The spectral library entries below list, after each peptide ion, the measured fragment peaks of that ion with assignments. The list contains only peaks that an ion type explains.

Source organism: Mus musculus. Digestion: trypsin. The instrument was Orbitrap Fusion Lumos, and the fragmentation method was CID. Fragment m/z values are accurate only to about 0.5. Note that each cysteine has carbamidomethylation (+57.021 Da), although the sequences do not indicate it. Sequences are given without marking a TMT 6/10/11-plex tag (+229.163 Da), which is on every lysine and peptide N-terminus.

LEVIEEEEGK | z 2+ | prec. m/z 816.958
343.19 32 b1
376.24 14 y1
433.25 60 y2
444.32 13 a2
472.25 100 b2
473.18 13 b2 M+1
543.32 17 a3
562.36 37 y3
571.35 95 b3
572.29 16 b3 M+1
673.27 14 y4-H2O
684.42 72 b4
685.32 16 b4 M+1
691.36 46 y4
795.41 39 b5-H2O
808.04 61 precursor-H2O²⁺
942.47 44 b6
949.48 75 y6
1062.52 91 y7
1063.55 21 y7 M+1
1071.52 45 b7
1161.59 67 y8
1162.62 17 y8 M+1
1200.61 56 b8
1201.58 15 b8 M+1
1290.64 62 y9
Chance of being right: 99%

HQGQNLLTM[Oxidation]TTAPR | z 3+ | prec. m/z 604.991
272.09 25 y2
343.14 19 y3
367.21 12 b1
397.59 83 y7²⁺ or b5²⁺
444.36 29 y4
495.31 6 b2
510.91 93 b7²⁺
545.32 28 y5
546.44 9 y5 M+1
552.41 38 b8-H2O²⁺ or b3
561.42 31 b8²⁺
626.05 18 b9-H2O²⁺
635.00 12 b9²⁺
680.36 11 b4
692.33 29 y6
693.29 9 y6 M+1
724.04 6 y13²⁺
726.95 27 b11-H2O²⁺
735.99 24 b11²⁺
771.51 24 b12²⁺
775.33 13 y7-H2O
793.39 100 y7
888.39 11 y8-H2O
906.44 59 y8
1019.55 5 y9
1020.50 18 b7
Chance of being right: 99%

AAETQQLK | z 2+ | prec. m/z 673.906
301.08 24 b1
372.10 32 b2
376.25 79 y1
473.22 25 a3
489.26 41 y2
501.21 64 b3
602.33 23 b4
617.34 47 y3
665.04 100 precursor-H2O²⁺
730.31 32 b5
745.43 22 y4
846.46 79 y5
858.45 41 b6
971.48 58 b7
972.45 16 b7 M+1
975.52 35 y6
1046.47 60 y7
Chance of being right: 99%